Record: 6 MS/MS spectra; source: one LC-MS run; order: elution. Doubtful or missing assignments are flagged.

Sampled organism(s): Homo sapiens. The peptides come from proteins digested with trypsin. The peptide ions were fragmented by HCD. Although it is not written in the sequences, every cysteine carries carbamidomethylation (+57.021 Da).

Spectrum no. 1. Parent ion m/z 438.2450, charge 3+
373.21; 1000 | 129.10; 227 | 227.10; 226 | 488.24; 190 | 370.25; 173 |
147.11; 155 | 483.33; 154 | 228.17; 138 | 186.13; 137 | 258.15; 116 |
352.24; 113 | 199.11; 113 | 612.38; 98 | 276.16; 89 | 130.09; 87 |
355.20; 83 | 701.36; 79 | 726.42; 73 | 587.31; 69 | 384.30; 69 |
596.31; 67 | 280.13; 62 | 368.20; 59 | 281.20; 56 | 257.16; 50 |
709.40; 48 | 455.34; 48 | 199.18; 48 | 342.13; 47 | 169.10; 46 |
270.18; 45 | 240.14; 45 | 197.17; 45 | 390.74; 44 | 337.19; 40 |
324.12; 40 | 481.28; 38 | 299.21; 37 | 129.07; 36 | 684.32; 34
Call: AGKLIENVDPEK
Confidence: 99%
Error: +7.4 ppm
Species: Homo sapiens
Measured neutral mass: 1311.713 Da
Peak identities: 129.07 (b2), 129.10 (y1-18), 130.09 (y1-17), 147.11 (y1), 186.13 (int(GK)), 199.11 (int(PE-28)), 227.10 (int(PE)), 240.14 (b3-17), 257.16 (b3), 258.15 (y2-18), 276.16 (y2), 299.21 (int(GKL)), 324.12 (int(DPE-18)), 342.13 (int(DPE)), 352.24 (b4-18), 355.20 (y3-18), 370.25 (b4), 373.21 (y3), 455.34 (a5), 483.33 (b5), 488.24 (y4), 587.31 (y5), 612.38 (b6), 684.32 (y6-17), 701.36 (y6), 709.40 (b7-17), 726.42 (b7)

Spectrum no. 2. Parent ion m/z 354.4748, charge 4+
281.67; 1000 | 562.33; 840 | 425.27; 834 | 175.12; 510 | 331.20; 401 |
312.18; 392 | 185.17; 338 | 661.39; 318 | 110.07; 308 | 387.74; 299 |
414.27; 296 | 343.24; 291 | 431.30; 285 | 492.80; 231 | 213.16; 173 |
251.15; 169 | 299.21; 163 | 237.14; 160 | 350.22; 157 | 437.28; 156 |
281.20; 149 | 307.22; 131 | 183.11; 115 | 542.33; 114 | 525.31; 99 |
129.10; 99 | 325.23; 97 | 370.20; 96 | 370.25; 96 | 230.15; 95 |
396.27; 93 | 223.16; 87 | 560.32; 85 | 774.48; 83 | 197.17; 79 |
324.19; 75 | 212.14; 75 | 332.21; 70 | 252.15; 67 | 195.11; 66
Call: KTIAQVLVHLHR
Confidence: 99%
Error: +9.3 ppm
Species: Homo sapiens
Measured neutral mass: 1413.870 Da
Peak identities: 110.07 (immonium H), 175.12 (y1), 185.17 (int(VL-28)), 212.14 (b2-18), 213.16 (int(VL)), 223.16 (int(HL-28)), 230.15 (b2), 237.14 (int(VH)), 251.15 (int(HL)), 281.67 (y4^2), 312.18 (y2), 325.23 (b3-18), 331.20 (y5^2), 343.24 (b3), 350.22 (precursor-17^4), 387.74 (y6^2), 396.27 (b4-18), 414.27 (b4), 425.27 (y3), 437.28 (y7^2), 492.80 (y8-17^2), 525.31 (b5-17), 542.33 (b5), 562.33 (y4), 661.39 (y5), 774.48 (y6)

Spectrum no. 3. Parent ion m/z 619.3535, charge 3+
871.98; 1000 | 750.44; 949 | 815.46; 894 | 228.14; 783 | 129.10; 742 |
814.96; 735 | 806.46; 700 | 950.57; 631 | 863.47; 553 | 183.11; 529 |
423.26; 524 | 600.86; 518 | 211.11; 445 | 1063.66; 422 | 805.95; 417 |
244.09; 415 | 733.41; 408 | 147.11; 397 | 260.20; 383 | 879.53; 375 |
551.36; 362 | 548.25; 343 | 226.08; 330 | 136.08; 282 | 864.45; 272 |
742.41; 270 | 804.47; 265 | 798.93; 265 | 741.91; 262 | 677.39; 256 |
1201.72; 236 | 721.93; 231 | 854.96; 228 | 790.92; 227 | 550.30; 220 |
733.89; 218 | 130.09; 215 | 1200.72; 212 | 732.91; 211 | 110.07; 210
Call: INEGLEHLAKAEKYLK
Confidence: 99%
Error: +9.9 ppm
Species: Homo sapiens
Measured neutral mass: 1855.039 Da
Peak identities: 110.07 (immonium H), 129.10 (y1-18), 130.09 (y1-17), 136.08 (immonium Y), 147.11 (y1), 211.11 (b2-17), 226.08 (int(NE-18)), 228.14 (b2), 244.09 (int(NE)), 260.20 (y2), 423.26 (y3), 551.36 (y4), 600.86 (y10^2), 721.93 (y12^2), 750.44 (y13^2), 798.93 (b14^2), 805.95 (y14-18^2), 806.46 (y14-18^2 M+1), 814.96 (y14^2), 815.46 (y14^2 M+1), 863.47 (y15-17^2), 871.98 (y15^2), 879.53 (y7), 950.57 (y8), 1063.66 (y9), 1200.72 (y10), 1201.72 (y10 M+1)

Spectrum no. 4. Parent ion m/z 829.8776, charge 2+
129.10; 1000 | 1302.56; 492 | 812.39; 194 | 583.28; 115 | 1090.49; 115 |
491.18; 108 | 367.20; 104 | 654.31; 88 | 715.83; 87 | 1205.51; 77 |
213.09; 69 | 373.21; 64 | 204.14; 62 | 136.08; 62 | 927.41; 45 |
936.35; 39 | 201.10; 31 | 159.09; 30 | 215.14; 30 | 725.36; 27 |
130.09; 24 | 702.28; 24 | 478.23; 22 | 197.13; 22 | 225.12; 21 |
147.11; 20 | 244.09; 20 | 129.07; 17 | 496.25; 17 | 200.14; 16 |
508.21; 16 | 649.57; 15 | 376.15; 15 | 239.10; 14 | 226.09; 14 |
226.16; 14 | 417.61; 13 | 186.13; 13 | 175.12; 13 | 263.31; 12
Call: (ac)-WKPDYDSAASEYGK
Confidence: 99%
Error: +8.8 ppm
Species: Homo sapiens
Measured neutral mass: 1657.741 Da
Peak identities: 129.10 (y1-18), 130.09 (y1-17), 136.08 (immonium Y), 147.11 (y1), 159.09 (immonium W), 186.13 (y2-18), 201.10 (a1), 204.14 (y2), 213.09 (int(PD)), 226.16 (int(KP)), 367.20 (y3), 376.15 (int(PDY)), 478.23 (y4-18), 491.18 (int(PDYD)), 496.25 (y4), 583.28 (y5), 654.31 (y6), 715.83 (y13^2), 725.36 (y7), 812.39 (y8), 927.41 (y9), 1090.49 (y10), 1205.51 (y11), 1302.56 (y12)

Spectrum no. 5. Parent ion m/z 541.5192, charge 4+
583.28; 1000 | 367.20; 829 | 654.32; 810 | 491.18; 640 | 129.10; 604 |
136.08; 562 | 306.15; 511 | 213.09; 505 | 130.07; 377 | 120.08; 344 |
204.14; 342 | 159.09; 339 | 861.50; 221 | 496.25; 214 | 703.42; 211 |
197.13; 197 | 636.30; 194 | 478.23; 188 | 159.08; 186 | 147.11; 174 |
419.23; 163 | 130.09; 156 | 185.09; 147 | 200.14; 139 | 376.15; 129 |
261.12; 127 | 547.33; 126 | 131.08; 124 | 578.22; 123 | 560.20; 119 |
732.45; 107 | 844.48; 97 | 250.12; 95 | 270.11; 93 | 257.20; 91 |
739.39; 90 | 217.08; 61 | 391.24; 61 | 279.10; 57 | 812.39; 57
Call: TGFLKWKPDYDSAASEYGK
Confidence: 99%
Error: +7.2 ppm
Species: Homo sapiens
Measured neutral mass: 2162.048 Da
Peak identities: 120.08 (immonium F), 129.10 (y1-18), 130.09 (y1-17), 131.08 (a2), 136.08 (immonium Y), 147.11 (y1), 159.08 (b2), 159.09 (immonium W), 185.09 (int(PD-28)), 204.14 (y2), 213.09 (int(PD)), 217.08 (int(SE)), 279.10 (int(DY)), 306.15 (b3), 367.20 (y3), 376.15 (int(PDY)), 391.24 (a4), 419.23 (b4), 478.23 (y4-18), 491.18 (int(PDYD)), 496.25 (y4), 547.33 (b5), 578.22 (int(PDYDS)), 583.28 (y5), 636.30 (y6-18), 654.32 (y6), 812.39 (y8), 844.48 (b7-17), 861.50 (b7)

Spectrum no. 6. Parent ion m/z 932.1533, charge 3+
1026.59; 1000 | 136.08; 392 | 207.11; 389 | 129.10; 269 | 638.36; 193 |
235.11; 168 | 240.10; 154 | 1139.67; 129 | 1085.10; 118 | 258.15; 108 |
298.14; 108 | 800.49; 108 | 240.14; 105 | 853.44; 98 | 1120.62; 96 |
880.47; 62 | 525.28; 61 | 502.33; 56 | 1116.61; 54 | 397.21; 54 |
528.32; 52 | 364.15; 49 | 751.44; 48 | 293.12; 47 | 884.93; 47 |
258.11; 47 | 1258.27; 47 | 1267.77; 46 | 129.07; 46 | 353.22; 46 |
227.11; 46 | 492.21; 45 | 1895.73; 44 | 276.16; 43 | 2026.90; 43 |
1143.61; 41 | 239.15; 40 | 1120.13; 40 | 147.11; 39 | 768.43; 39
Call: AYEQAGMMLKEM(ox)QKLPEAVQLIEK
Confidence: 30%
Could also be: AYEQAGMM(ox)LKEMQKLPEAVQLIEK 30%; AYEQAGM(ox)MLKEMQKLPEAVQLIEK 30%
Too few site-determining ions to place the modification firmly.
Species: Homo sapiens
Measured neutral mass: 2793.438 Da
Peak identities, assuming the first: 129.07 (int(AG)), 129.10 (y1-18), 136.08 (immonium Y), 147.11 (y1), 207.11 (a2), 227.11 (int(PE)), 235.11 (b2), 240.10 (int(EQ-18)), 258.11 (int(EQ)), 258.15 (y2-18), 276.16 (y2), 293.12 (int(YE)), 298.14 (int(PEA)), 364.15 (b3), 397.21 (int(PEAV)), 492.21 (b4), 502.33 (y4), 525.28 (int(PEAVQ)), 638.36 (int(PEAVQL)), 800.49 (y7), 884.93 (b15^2), 1026.59 (y9), 1116.61 (y19^2), 1139.67 (y10), 1143.61 (y20-17^2), 1267.77 (y11)